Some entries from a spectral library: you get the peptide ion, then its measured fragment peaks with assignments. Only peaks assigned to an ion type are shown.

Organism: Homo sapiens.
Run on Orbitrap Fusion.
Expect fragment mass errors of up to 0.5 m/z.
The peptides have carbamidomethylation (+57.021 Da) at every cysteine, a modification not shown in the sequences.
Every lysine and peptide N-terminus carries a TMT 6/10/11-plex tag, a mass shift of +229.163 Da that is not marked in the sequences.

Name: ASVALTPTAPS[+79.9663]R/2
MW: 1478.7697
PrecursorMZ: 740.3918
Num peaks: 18
175.14 1 y1
273.14 1 a1
301.13 3 b1
324.08 3 y2-H2O
341.11 2 y3-H3PO4
388.15 3 b2
459.22 1 a3
487.26 3 b3
558.29 4 b4
610.30 2 y6-H3PO4
671.30 4 b5
691.34 100 prec-H3PO4^2
711.23 1 y7-H3PO4
772.36 5 b6
824.39 1 y8-H3PO4
895.44 2 y9-H3PO4
994.44 1 y10-H3PO4
1081.44 4 y11-H3PO4
Reliability: secure, 99%